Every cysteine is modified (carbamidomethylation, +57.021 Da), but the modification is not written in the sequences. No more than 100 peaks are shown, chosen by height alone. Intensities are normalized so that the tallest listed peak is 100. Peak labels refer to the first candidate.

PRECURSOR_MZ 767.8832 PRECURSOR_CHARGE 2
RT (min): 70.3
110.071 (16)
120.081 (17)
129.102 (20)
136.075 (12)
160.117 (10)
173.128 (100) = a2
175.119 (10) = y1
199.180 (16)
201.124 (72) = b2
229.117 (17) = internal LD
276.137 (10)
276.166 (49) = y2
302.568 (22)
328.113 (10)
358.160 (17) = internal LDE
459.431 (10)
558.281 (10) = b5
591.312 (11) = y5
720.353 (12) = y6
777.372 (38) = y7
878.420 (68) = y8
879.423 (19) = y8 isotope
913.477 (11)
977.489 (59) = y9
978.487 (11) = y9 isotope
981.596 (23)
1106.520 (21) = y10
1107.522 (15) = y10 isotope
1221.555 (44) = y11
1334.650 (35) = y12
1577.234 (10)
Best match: TVLDEVTGELSDTR (confidence 99%)
Modifications: none
Mass error: -0.3 ppm
Explained intensity: 76%
Bond coverage: 10 of 13
From protein: Pre-mRNA-splicing factor RSE1 (ASPBRDRAFT_205603, A0A1L9UNL8)
Organism: Aspergillus brasiliensis
Order not fixed by the main ion series: T1-V2, L10-D12

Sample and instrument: The biological source of the sample is Aspergillus brasiliensis CBS 101740. Sample conditions: strain: CBS 101740; material: conidia; treatment: untreated control; dose: 0 J/cm2. The digesting enzyme was trypsin. The spectra were recorded on Q Exactive HF.